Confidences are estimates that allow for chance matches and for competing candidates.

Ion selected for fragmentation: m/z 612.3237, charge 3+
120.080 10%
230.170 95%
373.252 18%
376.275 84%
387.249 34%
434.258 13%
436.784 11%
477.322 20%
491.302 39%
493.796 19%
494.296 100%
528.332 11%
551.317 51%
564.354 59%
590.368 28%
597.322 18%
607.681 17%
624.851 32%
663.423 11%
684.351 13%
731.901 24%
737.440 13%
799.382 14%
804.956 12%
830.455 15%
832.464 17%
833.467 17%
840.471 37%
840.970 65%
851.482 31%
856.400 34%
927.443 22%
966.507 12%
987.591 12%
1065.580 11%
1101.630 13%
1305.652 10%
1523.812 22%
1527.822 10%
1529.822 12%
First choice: [+229.1629]-GFYSN[+0.9840]GAASSVSTK[+229.1629] (confidence 99%)
PTMs: a TMT 6/10/11-plex tag on the N-terminus, deamidation on N5 and a TMT 6/10/11-plex tag on K14
Elemental formula: C75[13C]8H129N17[15N]2O27
Calculated mass: 1833.9514 Da
Mass error: -1.2 ppm
Cleavages seen: 10 of 13
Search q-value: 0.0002
Protein match: Replication factor C subunit 1 (RFC1, P35251)
Peak identities: 120.080 [immonium F], 230.170 [cleaved tag], 376.275 [y1], 434.258 [b2], 477.322 [y2], 564.354 [y3], 597.322 [b3], 663.423 [y4], 684.351 [b4], 799.382 [b5], 856.400 [b6], 927.443 [b7]

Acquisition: Sample organism: Homo sapiens. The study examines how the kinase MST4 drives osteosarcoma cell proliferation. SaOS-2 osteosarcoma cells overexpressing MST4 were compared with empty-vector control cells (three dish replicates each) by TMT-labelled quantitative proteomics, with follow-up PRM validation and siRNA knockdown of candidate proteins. Sample conditions: strain: SaOS-2; material: osteosarcoma cells; tmt mix: MST4 overexpression and empty vector control, three replicates each. The sample was digested using trypsin. The fragmentation method was HCD, and the measurements were made on Orbitrap Fusion.